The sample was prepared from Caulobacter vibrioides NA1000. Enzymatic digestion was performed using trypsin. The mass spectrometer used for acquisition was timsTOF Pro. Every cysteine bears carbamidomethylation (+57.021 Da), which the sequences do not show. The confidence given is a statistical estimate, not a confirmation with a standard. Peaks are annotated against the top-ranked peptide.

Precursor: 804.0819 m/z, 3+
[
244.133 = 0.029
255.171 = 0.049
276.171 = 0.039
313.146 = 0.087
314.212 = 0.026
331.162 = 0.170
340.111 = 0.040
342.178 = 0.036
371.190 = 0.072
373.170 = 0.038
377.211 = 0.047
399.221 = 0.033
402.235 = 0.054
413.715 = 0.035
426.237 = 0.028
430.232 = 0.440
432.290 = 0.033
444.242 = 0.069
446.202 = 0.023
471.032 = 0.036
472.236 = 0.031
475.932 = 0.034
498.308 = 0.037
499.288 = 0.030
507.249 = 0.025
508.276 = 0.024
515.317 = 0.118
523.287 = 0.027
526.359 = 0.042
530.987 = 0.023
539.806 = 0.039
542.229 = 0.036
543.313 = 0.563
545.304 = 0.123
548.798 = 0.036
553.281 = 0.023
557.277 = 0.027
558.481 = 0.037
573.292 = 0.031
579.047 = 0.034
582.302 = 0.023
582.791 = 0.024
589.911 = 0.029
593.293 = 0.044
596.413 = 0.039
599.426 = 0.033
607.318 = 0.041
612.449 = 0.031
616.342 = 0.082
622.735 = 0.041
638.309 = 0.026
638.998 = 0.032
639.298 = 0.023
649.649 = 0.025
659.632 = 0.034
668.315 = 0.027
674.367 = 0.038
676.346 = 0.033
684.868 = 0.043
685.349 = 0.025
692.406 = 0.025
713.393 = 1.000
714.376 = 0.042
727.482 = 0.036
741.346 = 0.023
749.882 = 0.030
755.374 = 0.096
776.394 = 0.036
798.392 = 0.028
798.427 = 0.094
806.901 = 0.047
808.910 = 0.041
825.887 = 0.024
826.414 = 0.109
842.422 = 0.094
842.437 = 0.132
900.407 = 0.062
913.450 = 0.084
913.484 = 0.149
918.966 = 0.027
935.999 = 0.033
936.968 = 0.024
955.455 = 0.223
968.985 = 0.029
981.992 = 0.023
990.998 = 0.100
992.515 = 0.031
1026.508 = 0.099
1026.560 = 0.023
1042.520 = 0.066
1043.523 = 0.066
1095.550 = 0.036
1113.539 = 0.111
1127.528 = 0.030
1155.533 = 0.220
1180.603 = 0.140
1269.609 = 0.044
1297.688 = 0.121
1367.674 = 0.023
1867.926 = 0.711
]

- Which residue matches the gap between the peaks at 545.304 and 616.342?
  A difference of 71.038 is observed; it matches alanine (A), residue mass 71.037.

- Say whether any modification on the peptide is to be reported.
  None to report.

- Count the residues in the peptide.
  Length: 24 residues.

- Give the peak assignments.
  - y2, 276.17
- y3, 377.21
- y5, 545.30
- y6, 616.34
- y7, 713.39
- y8, 842.44
- y9, 913.48
- y10, 1042.52
- y11, 1113.54
- y11++, 557.28
- y16++, 806.90
- y19, 1867.93
- y20++, 991.00
- b3, 331.16
- b4, 430.23
- b5, 543.31
- b8, 798.43
- b13, 1297.69
- y11-H2O, 1095.55
- y20-H2O++, 981.99
- b3-H2O, 313.15
- b12-H2O, 1180.60
- a4, 402.24
- a5, 515.32
- prec-NH3+++, 798.39
- internal TPAT, 371.19
- y10 iso1, 1043.52

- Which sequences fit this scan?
  TTQVIPGTPATMVAEAEPAPATTR
Certainty: confident, 99%

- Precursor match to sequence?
  Theoretical m/z 804.0809; mass error +1.2 ppm.

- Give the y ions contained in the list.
  y2, y3, y5, y6, y7, y8, y9, y10, y11, y16, y19 and y20.

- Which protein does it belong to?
  Cell division protein DipM (dipM, A0A0H3C9Q9), residues 227 to 250.